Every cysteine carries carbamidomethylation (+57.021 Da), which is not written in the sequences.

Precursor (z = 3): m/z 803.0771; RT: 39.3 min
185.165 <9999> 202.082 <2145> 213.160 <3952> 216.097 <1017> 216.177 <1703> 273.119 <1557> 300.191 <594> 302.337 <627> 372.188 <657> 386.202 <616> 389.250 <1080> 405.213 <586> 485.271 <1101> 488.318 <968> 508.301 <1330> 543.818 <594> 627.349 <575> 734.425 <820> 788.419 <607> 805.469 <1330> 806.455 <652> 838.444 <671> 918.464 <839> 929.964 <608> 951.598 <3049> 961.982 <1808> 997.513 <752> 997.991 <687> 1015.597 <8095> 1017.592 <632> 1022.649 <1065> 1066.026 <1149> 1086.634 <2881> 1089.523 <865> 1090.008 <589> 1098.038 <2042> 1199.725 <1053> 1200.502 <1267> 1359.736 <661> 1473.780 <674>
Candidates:
1) VISNASCTTNCLAPLAM[Oxidation]VVNKK - 99%
Modified residues: oxidation on M17
Elemental formula: C100H175N29O33S3
Monoisotopic mass: 2406.2069 Da
Share of listed intensity explained: 83%
Cleavages seen: 15 of 21
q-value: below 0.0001
Taxon: Giardia duodenalis
Order taken from the database: V1-I2, P14-L15, M17-V18, N20-K22
Ions assigned: 389.250: y3; 488.318: y4; 734.425: y6; 805.469: y7; 1015.597: y9; 508.301: y9++; 1086.634: y10; 543.818: y10++; 1199.725: y11; 1359.736: y12; 1473.780: y13; 838.444: y15++; 918.464: y16++; 961.982: y17++; 997.513: y18++; 1098.038: y20++; 213.160: b2; 300.191: b3; 485.271: b5; 788.419: y7-NH3; 951.598: y9-CH4SO; 1089.523: y20-NH3++; 185.165: a2; 202.082: int SN; 216.097: int TN; 273.119: int SNA; 386.202: int ISNA; 627.349: int PLAM[Oxidation]VV

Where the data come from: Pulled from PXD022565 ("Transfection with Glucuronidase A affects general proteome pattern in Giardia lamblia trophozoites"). The sample derives from Giardia duodenalis assemblage B. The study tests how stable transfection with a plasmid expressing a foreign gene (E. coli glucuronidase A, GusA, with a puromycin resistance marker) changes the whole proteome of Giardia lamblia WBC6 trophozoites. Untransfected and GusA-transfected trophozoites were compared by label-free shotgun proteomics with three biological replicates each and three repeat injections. Sample conditions: strain: WBC6; material: trophozoites; genotype: wild type (untransfected); medium: modified TYI-S-33. The proteins had been digested by trypsin. The instrument was Q Exactive HF, and the fragmentation method was HCD.